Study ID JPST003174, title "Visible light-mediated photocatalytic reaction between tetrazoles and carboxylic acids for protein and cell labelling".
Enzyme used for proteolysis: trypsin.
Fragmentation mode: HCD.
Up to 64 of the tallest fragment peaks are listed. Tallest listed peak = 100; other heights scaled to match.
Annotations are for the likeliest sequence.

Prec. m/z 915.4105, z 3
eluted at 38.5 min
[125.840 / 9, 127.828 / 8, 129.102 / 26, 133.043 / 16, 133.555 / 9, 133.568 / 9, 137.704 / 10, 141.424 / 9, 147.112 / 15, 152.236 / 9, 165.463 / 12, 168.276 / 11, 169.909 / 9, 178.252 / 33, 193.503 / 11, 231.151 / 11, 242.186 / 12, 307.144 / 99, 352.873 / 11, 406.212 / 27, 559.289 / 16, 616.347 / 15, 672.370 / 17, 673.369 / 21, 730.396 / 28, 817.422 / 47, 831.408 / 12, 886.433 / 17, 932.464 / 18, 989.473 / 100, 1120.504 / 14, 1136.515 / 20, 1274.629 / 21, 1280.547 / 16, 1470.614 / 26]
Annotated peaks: 989.473 [y10], 307.144 [y2], 817.422 [y8], 730.396 [y7], 406.212 [y3], 129.102 [y1-H2O], 1470.614 [y14], 1274.629 [b13], 673.369 [y6], 1136.515 [y11], 932.464 [y9], 672.370 [b6], 886.433 [b8-NH3], 559.289 [b5], 133.043 [imm C(cam)], 147.112 [y1], 616.347 [y5], 242.186 [b2]
Proposed sequence: IKDAMIC(+57.02)AGASGVSSC(+57.02)M(+15.99)GDSGGPLVC(+57.02)K, 99%
Formula: C109H186N32O40S5
Calculated mass: 2743.2108 Da
Mass error: -0.4 ppm
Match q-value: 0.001
Precursor neutral mass: 2743.210 Da
Order taken from the database: I1-K2, D3-M5, C7-V13, S14-C16, P23-L24